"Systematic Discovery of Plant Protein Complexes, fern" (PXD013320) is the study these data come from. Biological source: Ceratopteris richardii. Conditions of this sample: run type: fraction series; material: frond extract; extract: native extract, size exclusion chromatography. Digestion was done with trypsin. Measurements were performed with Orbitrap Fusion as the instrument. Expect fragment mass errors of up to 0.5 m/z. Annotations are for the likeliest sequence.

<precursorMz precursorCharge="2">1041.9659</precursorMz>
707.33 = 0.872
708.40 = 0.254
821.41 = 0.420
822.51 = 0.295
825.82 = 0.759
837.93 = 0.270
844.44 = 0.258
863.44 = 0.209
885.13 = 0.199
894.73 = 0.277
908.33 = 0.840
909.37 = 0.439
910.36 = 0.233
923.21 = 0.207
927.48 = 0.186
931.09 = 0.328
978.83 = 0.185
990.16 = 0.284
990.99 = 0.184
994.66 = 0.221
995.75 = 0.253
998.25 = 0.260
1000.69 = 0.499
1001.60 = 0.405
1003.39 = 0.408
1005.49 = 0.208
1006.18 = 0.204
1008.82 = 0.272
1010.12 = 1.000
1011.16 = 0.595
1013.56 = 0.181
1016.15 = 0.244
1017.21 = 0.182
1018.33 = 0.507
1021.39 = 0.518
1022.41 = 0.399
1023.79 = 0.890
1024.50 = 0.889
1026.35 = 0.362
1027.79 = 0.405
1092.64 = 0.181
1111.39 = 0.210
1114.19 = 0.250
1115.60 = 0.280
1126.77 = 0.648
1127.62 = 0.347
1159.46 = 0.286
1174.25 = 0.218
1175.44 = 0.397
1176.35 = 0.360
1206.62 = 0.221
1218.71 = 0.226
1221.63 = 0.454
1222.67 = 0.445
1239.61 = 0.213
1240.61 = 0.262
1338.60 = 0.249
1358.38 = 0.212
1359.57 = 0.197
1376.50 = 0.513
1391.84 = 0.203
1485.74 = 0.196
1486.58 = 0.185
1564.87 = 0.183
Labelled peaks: 707.33 -> y6; 708.40 -> y6 M+1; 821.41 -> y7; 844.44 -> b7; 908.33 -> y8; 909.37 -> y8 M+1; 1021.39 -> y9; 1022.41 -> y9 M+1; 1175.44 -> b10; 1176.35 -> b10 M+1; 1239.61 -> y11; 1338.60 -> y12; 1376.50 -> b12; 1485.74 -> y13; 1486.58 -> y13 M+1
Best hit: YGM[+15.9949]TEFVM[+15.9949]ALSNPYSGQR - 0.90
Modifications: oxidation on M3 and oxidation on M8
Formula: C90H135N23O30S2
Mass error: -0.7 ppm
Bond coverage: 7 of 17
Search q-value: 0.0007